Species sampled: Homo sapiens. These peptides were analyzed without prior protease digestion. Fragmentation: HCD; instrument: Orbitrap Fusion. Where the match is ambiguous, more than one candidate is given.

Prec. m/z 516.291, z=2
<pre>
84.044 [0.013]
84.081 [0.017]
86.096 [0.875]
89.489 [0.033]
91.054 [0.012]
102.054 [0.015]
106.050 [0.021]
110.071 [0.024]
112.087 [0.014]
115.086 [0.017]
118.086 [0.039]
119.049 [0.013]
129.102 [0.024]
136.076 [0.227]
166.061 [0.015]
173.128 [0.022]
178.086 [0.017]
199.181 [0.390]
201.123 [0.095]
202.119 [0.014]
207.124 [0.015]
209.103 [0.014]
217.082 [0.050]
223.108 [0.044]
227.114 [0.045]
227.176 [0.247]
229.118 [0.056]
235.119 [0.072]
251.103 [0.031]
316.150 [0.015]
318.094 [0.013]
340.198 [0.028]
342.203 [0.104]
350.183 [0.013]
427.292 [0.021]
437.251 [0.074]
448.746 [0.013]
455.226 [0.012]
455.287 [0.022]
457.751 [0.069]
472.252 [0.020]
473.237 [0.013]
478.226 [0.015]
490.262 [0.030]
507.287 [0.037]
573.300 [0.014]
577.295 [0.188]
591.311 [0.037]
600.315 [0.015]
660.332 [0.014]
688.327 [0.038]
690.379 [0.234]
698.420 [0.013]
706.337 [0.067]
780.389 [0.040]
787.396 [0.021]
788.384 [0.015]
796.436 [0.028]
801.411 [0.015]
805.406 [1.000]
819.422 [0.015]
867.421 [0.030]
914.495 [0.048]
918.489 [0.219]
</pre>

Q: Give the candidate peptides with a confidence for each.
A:
#1 ILDISRSEV 0.99

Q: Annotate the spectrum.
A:
| m/z | ion |
|---|---|
| 84.04 | immonium E-H2O |
| 86.10 | immonium L/I |
| 102.05 | immonium E |
| 112.09 | immonium R-NH3 |
| 118.09 | y1 |
| 173.13 | int(IS-CO) |
| 199.18 | a2 |
| 201.12 | int(IS) |
| 217.08 | int(SE) |
| 227.18 | b2 |
| 229.12 | y2-H2O |
| 316.15 | y3-H2O |
| 342.20 | b3 |
| 427.29 | a4 |
| 448.75 | b8-H2O^2 |
| 455.29 | b4 |
| 457.75 | b8^2 |
| 472.25 | y4-H2O |
| 473.24 | y4-NH3 |
| 490.26 | y4 |
| 507.29 | prec-H2O^2 |
| 577.30 | y5 |
| 690.38 | y6 |
| 698.42 | b6 |
| 787.40 | y7-H2O |
| 788.38 | y7-NH3 |
| 805.41 | y7 |
| 914.50 | b8 |
| 918.49 | y8 |
Likely also present: YSDDIPHAL [z=2] - b2 251.10, y3 340.20, y4 437.25, y7 780.39, y8 867.42